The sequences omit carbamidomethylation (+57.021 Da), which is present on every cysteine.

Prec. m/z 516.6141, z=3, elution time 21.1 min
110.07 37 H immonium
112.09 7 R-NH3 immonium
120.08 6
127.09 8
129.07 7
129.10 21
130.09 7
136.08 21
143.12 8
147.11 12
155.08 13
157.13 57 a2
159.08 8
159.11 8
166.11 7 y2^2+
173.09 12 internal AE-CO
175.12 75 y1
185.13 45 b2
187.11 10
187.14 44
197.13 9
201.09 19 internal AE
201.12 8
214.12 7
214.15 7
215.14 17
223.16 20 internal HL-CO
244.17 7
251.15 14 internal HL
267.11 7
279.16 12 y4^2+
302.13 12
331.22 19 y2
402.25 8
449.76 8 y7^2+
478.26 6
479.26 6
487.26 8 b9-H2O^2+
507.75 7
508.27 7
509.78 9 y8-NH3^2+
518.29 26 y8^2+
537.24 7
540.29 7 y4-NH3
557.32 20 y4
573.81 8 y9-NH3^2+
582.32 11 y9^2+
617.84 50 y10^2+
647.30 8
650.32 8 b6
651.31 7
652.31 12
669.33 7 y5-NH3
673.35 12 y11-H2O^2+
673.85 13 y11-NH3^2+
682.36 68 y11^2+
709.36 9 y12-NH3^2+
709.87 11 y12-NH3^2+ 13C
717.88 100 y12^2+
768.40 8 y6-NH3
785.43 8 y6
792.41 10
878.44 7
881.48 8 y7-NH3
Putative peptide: IAEAQHLVEPERR, 99%
Monoisotopic mass: 1546.8216 Da; Intensity explained: 69%; Bond coverage: 10 of 12; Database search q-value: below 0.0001; Protein: Adventurous gliding motility protein AgmK (agmK, Q1D2V1); Organism: Myxococcus xanthus; Observed mass: 1546.820 Da; Stretches of unproven order: V8-E9, P10-E11

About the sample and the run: Organism of origin: Myxococcus xanthus DK 1622. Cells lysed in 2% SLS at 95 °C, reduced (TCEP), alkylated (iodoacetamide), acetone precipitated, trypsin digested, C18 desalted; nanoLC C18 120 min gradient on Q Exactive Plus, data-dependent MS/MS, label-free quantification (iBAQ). The sample: strain: DK1622 derivative. The protease used was trypsin.